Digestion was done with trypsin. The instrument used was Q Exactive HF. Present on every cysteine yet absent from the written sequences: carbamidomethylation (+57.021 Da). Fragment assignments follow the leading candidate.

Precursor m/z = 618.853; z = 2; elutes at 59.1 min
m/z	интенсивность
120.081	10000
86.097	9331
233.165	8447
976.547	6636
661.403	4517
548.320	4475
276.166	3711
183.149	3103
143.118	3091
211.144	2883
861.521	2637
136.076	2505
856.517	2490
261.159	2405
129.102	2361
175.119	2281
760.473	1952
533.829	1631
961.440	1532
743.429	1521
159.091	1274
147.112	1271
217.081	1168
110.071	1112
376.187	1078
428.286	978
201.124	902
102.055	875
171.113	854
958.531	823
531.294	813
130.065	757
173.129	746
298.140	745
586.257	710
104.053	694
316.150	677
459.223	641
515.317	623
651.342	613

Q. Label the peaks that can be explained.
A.
  175.119 y1 +R
  548.320 y4 +PYI
  661.403 y5 +L
  760.473 y6 +V
  861.521 y7 +T
  976.547 y8 +D
  261.159 b2 +FL
  376.187 b3 +D
  531.294 y4-17
  958.531 y8-18
  459.223 b4-18
  233.165 a2
  173.129 internal TV-28
  183.149 internal LP-28
  201.124 internal TV
  211.144 internal LP
  217.081 internal DT
  298.140 internal DTV-18
  316.150 internal DTV
  86.097 immonium L/I
  120.081 immonium F
  136.076 immonium Y

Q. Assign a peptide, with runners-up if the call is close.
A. FLDTVLPYIR
Confidence: 99%

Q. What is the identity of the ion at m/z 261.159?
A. The peak at m/z 261.159 comes from b2, that is, the first 2 residues (FL), charge 1+.

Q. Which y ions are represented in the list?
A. y1, y4, y5, y6, y7 and y8.

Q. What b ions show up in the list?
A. b2 and b3.